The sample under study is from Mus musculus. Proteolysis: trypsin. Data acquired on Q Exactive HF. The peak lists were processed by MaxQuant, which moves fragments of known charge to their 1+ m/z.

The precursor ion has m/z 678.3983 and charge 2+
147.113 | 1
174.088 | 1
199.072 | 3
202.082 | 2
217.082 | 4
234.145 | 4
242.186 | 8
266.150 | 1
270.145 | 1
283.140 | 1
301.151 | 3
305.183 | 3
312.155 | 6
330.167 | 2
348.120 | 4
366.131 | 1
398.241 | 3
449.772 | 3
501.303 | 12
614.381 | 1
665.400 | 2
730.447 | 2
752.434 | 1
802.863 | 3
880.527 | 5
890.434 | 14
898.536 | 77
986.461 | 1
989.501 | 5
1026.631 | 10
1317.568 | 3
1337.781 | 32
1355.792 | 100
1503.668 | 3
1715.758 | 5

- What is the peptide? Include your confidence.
  * ESLKPATKPVASK [99%]

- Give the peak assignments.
  147.113 y1
199.072 b2-H2O
217.082 b2
234.145 y2
242.186 internal LK
270.145 internal PAT
305.183 y3
312.155 b3-H2O
330.167 b3
398.241 internal KPAT
449.772 y9 2+
501.303 y5
730.447 y7
880.527 y9-H2O
898.536 y9
1026.631 y10
1355.792 precursor

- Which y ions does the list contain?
  y1, y2, y3, y5, y7, y9 and y10.

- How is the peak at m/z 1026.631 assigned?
  m/z 1026.631, ion y10, the last 10 residues (KPATKPVASK), charge 1+.

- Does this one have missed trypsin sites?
  Zero missed sites.